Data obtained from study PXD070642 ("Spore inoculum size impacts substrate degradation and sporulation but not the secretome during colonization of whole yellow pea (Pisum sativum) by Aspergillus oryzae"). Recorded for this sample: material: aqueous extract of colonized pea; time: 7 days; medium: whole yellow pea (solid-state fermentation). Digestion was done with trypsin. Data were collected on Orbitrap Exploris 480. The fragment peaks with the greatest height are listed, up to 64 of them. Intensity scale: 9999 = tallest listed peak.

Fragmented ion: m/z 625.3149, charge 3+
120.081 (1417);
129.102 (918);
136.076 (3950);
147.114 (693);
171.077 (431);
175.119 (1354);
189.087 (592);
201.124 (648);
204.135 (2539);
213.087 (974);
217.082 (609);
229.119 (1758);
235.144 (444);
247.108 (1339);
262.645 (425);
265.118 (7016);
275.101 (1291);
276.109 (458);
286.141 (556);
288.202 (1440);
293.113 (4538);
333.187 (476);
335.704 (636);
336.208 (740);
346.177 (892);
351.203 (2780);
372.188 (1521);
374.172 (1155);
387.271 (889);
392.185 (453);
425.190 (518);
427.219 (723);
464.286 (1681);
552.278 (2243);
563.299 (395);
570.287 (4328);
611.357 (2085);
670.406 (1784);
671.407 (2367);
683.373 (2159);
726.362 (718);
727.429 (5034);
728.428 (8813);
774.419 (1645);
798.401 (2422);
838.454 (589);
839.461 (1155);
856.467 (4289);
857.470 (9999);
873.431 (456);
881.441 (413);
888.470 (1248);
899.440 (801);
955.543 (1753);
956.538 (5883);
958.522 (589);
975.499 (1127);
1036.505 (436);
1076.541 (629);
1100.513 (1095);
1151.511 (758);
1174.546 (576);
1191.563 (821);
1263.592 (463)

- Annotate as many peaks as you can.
  147.114	y1
204.135	y2
351.203	y3
464.286	y4
611.357	y5
774.419	y6
888.470	y7
975.499	y8
1076.541	y9
1191.563	y10
873.431	y16^2
372.188	b4
570.287	b6
683.373	b7
798.401	b8
899.440	b9
1100.513	b11
1263.592	b12
129.102	y1-H2O
1174.546	y10-NH3
552.278	b6-H2O
333.187	b7-H2O^2
881.441	b9-H2O
427.219	internal PTID
120.081	immonium F
136.076	immonium Y

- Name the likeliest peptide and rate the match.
  KGDAPTIDTSNYFLFGK
ID confidence: 0.99
Probably mixed in: EYVEGPWVLR, 2+, precursor 624.32. Ions: y1 175.119, y2 288.202, b2 293.113, y3 387.271, b3 392.185, y5 670.406, y6 727.429, y7 856.467, y8 955.543